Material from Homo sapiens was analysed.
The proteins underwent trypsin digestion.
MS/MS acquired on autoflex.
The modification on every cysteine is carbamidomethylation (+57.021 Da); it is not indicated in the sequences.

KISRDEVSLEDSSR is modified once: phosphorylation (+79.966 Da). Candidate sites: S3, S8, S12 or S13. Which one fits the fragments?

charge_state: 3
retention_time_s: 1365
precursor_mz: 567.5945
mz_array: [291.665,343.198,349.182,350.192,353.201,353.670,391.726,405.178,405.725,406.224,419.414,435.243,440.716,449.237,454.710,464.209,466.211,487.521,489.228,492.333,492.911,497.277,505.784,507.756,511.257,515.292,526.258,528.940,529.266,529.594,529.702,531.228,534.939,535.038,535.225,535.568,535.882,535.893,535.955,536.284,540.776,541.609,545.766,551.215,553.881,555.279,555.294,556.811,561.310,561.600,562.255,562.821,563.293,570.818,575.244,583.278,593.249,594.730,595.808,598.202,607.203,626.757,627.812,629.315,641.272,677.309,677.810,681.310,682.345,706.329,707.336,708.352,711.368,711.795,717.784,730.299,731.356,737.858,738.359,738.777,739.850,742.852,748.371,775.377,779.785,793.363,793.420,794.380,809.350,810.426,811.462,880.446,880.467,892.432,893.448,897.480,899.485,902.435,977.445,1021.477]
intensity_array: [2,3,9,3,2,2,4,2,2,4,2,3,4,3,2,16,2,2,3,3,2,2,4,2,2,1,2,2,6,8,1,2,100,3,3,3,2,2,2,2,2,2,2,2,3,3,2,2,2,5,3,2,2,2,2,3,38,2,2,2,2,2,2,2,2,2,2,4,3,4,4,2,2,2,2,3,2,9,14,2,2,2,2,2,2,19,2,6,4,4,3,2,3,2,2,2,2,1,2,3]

When tested against y7+ at 793.363, b6+ at 809.350 and y9+ at 1021.477, the placement at S3 holds and the placement at S8 does not. Agreement with y4+ at 464.209, y5+ at 593.249 and y7+ at 793.363 is found for S3 but not for S12. Agreement with y4+ at 464.209, y5+ at 593.249 and y7+ at 793.363 is found for S3 but not for S13. So it is S3: KIS(+79.97)RDEVSLEDSSR.

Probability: 99%
Assignments: precursor-H3PO4+++ = 534.939; y5+ = 593.249; y7+ = 793.363; y4+ = 464.209; y13-H3PO4++ 13C = 738.359; y3+ = 349.182; y13-H3PO4++ = 737.858; precursor-H2O+++ = 561.600; y6+ = 706.329; b9-H3PO4++ = 505.784; b6+ = 809.350; y12-H3PO4++ = 681.310; b8-H3PO4++ = 449.237; y12++ = 730.299; b8-H2O++ = 489.228; y9+ = 1021.477; b8-H3PO4+ = 897.480; b11-H3PO4++ = 627.812; b7-H3PO4++ = 405.725; b6-H3PO4+ = 711.368; b9-H2O++ = 545.766; y6++ = 353.670; b5-H3PO4++ = 291.665; b6++ = 405.178; b7++ = 454.710; b8-H2O+ = 977.445; y8+ = 892.432; y5-H2O+ = 575.244